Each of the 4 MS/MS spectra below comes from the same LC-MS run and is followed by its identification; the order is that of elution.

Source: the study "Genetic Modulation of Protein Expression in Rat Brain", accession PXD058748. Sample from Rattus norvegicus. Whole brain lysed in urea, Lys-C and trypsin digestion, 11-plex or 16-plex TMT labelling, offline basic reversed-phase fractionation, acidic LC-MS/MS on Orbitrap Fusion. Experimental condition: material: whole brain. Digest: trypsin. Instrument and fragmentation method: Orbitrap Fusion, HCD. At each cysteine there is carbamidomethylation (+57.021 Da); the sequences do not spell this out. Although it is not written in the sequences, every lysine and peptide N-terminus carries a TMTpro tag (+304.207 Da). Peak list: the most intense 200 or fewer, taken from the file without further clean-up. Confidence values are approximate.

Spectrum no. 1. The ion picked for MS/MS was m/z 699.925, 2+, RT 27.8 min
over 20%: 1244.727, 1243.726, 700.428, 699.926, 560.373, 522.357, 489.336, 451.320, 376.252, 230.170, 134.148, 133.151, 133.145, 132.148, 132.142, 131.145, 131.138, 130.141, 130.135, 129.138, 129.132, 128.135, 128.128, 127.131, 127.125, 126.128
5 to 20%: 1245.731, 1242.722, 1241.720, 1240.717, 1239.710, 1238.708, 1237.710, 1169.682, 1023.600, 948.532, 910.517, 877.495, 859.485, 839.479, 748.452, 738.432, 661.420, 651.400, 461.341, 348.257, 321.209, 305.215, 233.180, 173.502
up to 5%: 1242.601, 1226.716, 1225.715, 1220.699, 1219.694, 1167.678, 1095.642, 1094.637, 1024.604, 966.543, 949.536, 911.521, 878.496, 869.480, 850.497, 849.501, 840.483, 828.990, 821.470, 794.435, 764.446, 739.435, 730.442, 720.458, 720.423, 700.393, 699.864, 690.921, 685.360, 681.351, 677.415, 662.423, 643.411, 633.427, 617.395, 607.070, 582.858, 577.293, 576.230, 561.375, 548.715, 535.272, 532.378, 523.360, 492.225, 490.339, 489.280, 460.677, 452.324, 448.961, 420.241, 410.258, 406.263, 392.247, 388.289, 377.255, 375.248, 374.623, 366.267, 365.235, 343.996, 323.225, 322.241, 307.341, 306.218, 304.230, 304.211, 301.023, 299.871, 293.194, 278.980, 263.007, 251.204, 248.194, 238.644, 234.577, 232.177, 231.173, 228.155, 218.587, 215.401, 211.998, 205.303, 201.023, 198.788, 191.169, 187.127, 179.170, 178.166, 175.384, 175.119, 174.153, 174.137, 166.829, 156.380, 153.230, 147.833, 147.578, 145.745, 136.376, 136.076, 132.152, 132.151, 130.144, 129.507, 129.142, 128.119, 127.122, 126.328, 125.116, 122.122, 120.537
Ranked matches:
* ALATSEAK, 99%
Ions assigned: 128.135 is reporter ion | 126.128 is reporter ion | 131.138 is reporter ion | 133.145 is reporter ion | 699.926 is parent++ | 130.135 is reporter ion | 131.145 is reporter ion | 127.131 is reporter ion | 128.128 is reporter ion | 129.132 is reporter ion | 129.138 is reporter ion | 130.141 is reporter ion | 133.151 is reporter ion | 132.148 is reporter ion | 132.142 is reporter ion | 376.252 is b1+ | 127.125 is reporter ion | 134.148 is reporter ion | 489.336 is b2+ | 560.373 is b3+ | 700.428 is parent++ M+1 | 451.320 is y1+ | 522.357 is y2+ | 305.215 is whole tag | 348.257 is a1+ | 877.495 is b6+ | 910.517 is y6+ | 661.420 is b4+ | 839.479 is y5+ | 738.432 is y4+ | 948.532 is b7+ | 651.400 is y3+ | 1023.600 is y7+ | 748.452 is b5+ | 859.485 is b6-H2O+ | 461.341 is a2+ | 377.255 is b1+ M+1 | 532.378 is a3+ | 690.921 is parent-H2O++ | 1024.604 is y7+ M+1 | 849.501 is a6+ | 878.496 is b6+ M+1 | 523.360 is y2+ M+1 | 452.324 is y1+ M+1 | 730.442 is b5-H2O+ | 840.483 is y5+ M+1 | 643.411 is b4-H2O+ | 561.375 is b3+ M+1 | 127.122 is reporter ion | 420.241 is y5++ | 662.423 is b4+ M+1 | 739.435 is y4+ M+1 | 949.536 is b7+ M+1 | 490.339 is b2+ M+1 | 911.521 is y6+ M+1 | 130.144 is reporter ion | 720.423 is y4-H2O+ | 132.151 is reporter ion | 306.218 is whole tag M+1 | 633.427 is a4+ | 821.470 is y5-H2O+ | 850.497 is a6+ M+1 | 129.142 is reporter ion | 720.458 is a5+ | 132.152 is reporter ion

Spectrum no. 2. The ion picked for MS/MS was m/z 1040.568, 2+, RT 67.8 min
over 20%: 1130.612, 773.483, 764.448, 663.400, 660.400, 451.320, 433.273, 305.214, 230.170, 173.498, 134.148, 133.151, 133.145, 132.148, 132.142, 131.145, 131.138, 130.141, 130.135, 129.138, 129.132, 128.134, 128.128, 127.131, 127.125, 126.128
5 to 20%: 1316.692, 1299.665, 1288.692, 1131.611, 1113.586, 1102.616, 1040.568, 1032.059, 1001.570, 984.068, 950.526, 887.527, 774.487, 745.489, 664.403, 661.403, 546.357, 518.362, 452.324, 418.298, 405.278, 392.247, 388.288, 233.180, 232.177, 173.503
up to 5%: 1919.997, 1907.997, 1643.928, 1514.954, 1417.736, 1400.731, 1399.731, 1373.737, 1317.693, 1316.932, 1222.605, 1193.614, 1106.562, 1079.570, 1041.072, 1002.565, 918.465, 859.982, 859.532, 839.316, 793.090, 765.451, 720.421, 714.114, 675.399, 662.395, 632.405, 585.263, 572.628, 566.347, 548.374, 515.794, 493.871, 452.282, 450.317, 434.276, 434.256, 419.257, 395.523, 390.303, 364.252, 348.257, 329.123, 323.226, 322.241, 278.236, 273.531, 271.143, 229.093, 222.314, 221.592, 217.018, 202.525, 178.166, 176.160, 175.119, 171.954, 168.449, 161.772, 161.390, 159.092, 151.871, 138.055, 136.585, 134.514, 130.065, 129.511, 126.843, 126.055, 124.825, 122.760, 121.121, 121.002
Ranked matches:
* QLNLNNEWTPDK, 99%
Ions assigned: 663.400 is y3+ | 132.142 is reporter ion | 131.138 is reporter ion | 133.145 is reporter ion | 129.132 is reporter ion | 132.148 is reporter ion | 128.134 is reporter ion | 451.320 is y1+ | 130.135 is reporter ion | 433.273 is b1+ | 126.128 is reporter ion | 127.131 is reporter ion | 130.141 is reporter ion | 128.128 is reporter ion | 131.145 is reporter ion | 127.125 is reporter ion | 129.138 is reporter ion | 134.148 is reporter ion | 133.151 is reporter ion | 660.400 is b3+ | 305.214 is whole tag | 764.448 is y4+ | 773.483 is b4+ | 1130.612 is b7+ | 546.357 is b2+ | 1040.568 is parent++ | 887.527 is b5+ | 405.278 is a1+ | 1001.570 is b6+ | 664.403 is y3+ M+1 | 1316.692 is b8+ | 518.362 is a2+ | 745.489 is a4+ | 950.526 is y5+ | 661.403 is b3+ M+1 | 1288.692 is a8+ | 1032.059 is parent-NH3++ | 1113.586 is b7-NH3+ | 1131.611 is b7+ M+1 | 774.487 is b4+ M+1 | 1102.616 is a7+ | 1299.665 is b8-NH3+ | 452.324 is y1+ M+1 | 632.405 is a3+ | 1417.736 is b9+ | 1002.565 is b6+ M+1 | 765.451 is y4+ M+1 | 566.347 is y2+ | 1041.072 is parent++ M+1 | 1317.693 is b8+ M+1 | 859.532 is a5+ | 1400.731 is b9-H2O+ M+1 | 1193.614 is y7+ | 434.276 is b1+ M+1 | 1399.731 is b9-H2O+ | 1079.570 is y6+ | 159.092 is imm W | 229.093 is NN internal

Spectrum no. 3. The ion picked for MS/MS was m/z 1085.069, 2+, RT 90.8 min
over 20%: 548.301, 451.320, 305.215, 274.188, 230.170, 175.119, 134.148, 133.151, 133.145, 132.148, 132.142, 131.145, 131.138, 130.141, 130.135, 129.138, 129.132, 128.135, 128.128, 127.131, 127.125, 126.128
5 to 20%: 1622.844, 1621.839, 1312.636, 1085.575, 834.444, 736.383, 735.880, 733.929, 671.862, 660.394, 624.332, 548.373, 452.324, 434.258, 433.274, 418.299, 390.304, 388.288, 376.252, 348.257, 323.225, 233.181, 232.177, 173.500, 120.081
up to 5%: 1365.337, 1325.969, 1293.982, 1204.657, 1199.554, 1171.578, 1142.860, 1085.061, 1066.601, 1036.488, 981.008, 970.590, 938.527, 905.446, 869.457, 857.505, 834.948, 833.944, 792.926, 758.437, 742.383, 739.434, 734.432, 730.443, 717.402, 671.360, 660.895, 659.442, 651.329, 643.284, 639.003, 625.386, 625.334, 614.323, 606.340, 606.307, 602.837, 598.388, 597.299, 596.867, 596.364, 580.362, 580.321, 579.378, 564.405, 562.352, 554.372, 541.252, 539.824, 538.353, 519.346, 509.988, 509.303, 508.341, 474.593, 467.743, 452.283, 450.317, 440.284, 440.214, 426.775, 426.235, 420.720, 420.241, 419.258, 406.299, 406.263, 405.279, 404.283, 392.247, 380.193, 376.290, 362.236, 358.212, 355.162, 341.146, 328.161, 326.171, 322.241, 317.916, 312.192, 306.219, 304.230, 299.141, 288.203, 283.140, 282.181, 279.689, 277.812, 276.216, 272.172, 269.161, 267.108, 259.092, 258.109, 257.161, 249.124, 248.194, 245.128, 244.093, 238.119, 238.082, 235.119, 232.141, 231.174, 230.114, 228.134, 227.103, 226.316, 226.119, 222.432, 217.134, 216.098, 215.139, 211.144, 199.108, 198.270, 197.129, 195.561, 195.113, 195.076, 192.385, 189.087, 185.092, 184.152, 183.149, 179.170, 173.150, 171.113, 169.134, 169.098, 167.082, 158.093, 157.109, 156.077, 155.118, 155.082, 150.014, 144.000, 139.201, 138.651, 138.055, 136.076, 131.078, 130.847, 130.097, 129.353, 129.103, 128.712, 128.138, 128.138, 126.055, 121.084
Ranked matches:
* QDPLVLYMYGAPQDVR, 99%
Ions assigned: 129.138 is reporter ion | 127.125 is reporter ion | 127.131 is reporter ion | 132.142 is reporter ion | 128.135 is reporter ion | 129.132 is reporter ion | 132.148 is reporter ion | 131.145 is reporter ion | 128.128 is reporter ion | 133.145 is reporter ion | 130.141 is reporter ion | 134.148 is reporter ion | 130.135 is reporter ion | 126.128 is reporter ion | 133.151 is reporter ion | 131.138 is reporter ion | 274.188 is y2+ | 305.215 is whole tag | 548.301 is b2+ | 175.119 is y1+ | 1621.839 is y14+ | 433.274 is b1+ | 1622.844 is y14+ M+1 | 1312.636 is y11+ | 136.076 is imm Y | 730.443 is a4+ | 226.119 is GAP internal | 341.146 is PQD internal | 857.505 is b5+ | 905.446 is y8+ | 597.299 is y5-NH3+ | 1199.554 is y10+ | 758.437 is b4+ | 257.161 is y2-NH3+ | 405.279 is a1+ | 306.219 is whole tag M+1 | 614.323 is y5+ | 1036.488 is y9+ | 742.383 is y7+ | 158.093 is y1-NH3+ | 128.138 is reporter ion | 970.590 is b6+ | 717.402 is PLVLYM internal | 440.214 is PQDV internal | 326.171 is DPL internal | 157.109 is y1-H2O+ | 128.138 is reporter ion

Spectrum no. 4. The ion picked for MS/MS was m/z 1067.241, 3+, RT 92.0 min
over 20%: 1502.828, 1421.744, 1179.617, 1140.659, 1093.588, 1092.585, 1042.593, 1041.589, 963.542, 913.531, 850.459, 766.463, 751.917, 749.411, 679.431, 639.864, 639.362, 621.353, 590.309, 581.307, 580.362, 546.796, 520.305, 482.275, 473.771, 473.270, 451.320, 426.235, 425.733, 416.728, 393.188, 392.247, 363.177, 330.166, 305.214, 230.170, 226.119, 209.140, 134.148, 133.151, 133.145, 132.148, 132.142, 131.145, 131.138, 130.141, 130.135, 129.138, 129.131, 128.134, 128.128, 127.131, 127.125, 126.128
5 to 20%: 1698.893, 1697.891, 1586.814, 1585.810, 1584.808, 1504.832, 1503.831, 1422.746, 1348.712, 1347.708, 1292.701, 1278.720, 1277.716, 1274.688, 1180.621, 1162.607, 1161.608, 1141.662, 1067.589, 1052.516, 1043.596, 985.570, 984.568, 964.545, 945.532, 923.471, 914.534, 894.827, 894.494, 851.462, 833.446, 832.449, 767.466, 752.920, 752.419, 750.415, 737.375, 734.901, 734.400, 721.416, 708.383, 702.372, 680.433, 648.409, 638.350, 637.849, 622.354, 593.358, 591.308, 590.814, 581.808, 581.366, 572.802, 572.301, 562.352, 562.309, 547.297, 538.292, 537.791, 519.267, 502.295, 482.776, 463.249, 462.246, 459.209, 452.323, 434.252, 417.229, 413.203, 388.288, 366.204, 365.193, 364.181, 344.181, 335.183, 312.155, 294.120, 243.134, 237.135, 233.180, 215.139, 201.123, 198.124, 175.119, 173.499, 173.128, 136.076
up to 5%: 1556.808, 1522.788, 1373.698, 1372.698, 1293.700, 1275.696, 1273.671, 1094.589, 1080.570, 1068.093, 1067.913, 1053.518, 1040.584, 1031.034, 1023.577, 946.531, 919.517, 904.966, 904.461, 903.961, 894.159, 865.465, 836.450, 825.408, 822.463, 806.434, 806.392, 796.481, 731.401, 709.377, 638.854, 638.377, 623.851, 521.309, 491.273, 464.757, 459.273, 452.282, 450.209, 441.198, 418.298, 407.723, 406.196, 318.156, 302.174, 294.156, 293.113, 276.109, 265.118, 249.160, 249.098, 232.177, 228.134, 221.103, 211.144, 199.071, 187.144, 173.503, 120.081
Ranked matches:
* SQTQTLESLEYIPQHVGAFSVEK, 99%
Ions assigned: 129.138 is reporter ion | 127.125 is reporter ion | 1041.589 is y7+ | 126.128 is reporter ion | 133.145 is reporter ion | 451.320 is y1+ | 130.141 is reporter ion | 133.151 is reporter ion | 128.128 is reporter ion | 850.459 is b5+ | 130.135 is reporter ion | 127.131 is reporter ion | 134.148 is reporter ion | 749.411 is b4+ | 131.145 is reporter ion | 363.177 is PQH internal | 580.362 is y2+ | 132.148 is reporter ion | 128.134 is reporter ion | 1092.585 is b7+ | 129.131 is reporter ion | 766.463 is y4+ | 1042.593 is y7+ M+1 | 132.142 is reporter ion | 131.138 is reporter ion | 913.531 is y5+ | 963.542 is b6+ | 1421.744 is b10+ | 1140.659 is y8+ | 1502.828 is y11+ | 751.917 is y11++ | 639.362 is y9++ | 1179.617 is b8+ | 305.214 is whole tag | 621.353 is b3+ | 639.864 is y9++ M+1 | 520.305 is b2+ | 226.119 is PQ internal | 392.247 is b1+ | 1093.588 is b7+ M+1 | 679.431 is y3+ | 330.166 is LES internal | 209.140 is HV-CO internal | 237.135 is HV internal | 1503.831 is y11+ M+1 | 1584.808 is b11+ | 832.449 is b5-H2O+ | 851.462 is b5+ M+1 | 462.246 is PQHV internal | 136.076 is imm Y | 1161.608 is b8-H2O+ | 964.545 is b6+ M+1 | 312.155 is LES-H2O internal | 752.419 is y11++ M+1 | 1422.746 is b10+ M+1 | 1141.662 is y8+ M+1 | 1585.810 is b11+ M+1 | 1277.716 is y9+ | 243.134 is LE internal | 1180.621 is b8+ M+1 | 767.466 is y4+ M+1 | 201.123 is SL internal | 1278.720 is y9+ M+1 | 750.415 is b4+ M+1 | 914.534 is y5+ M+1 | 984.568 is y6+ | 752.920 is y11++ M+2 | 1162.607 is b8-H2O+ M+1 | 1697.891 is b12+ | 519.267 is PQHVG internal | 721.416 is a4+ | 1292.701 is b9+ | 173.128 is SL-CO internal | 945.532 is b6-H2O+ | 365.193 is QHV internal | 1698.893 is b12+ M+1 | 344.181 is TLE internal | 680.433 is y3+ M+1 | 985.570 is y6+ M+1 | 452.323 is y1+ M+1 | 1504.832 is y11+ M+2 | 364.181 is PQH internal M+1 | 459.209 is ESLE internal | 1274.688 is b9-H2O+ | 463.249 is PQHV internal M+1 | 502.295 is b2-H2O+ | 1586.814 is b11+ M+2 | 833.446 is b5-H2O+ M+1 | 622.354 is b3+ M+1 | 562.352 is y2-H2O+ | 581.366 is y2+ M+1 | 215.139 is TL internal | 198.124 is PQ-CO internal | 593.358 is a3+ | 1043.596 is y7+ M+2 | 120.081 is imm F | 187.144 is TL-CO internal | 946.531 is b6-H2O+ M+1 | 1023.577 is y7-H2O+ | 521.309 is b2+ M+1 | 294.156 is HVG internal | 265.118 is EY-CO internal | 1275.696 is b9-H2O+ M+1 | 211.144 is IP internal | 822.463 is a5+ | 293.113 is EY internal | 1556.808 is a11+ | 1094.589 is b7+ M+2 | 1293.700 is b9+ M+1 | 228.134 is VGA internal | 406.196 is LEY internal | 731.401 is b4-H2O+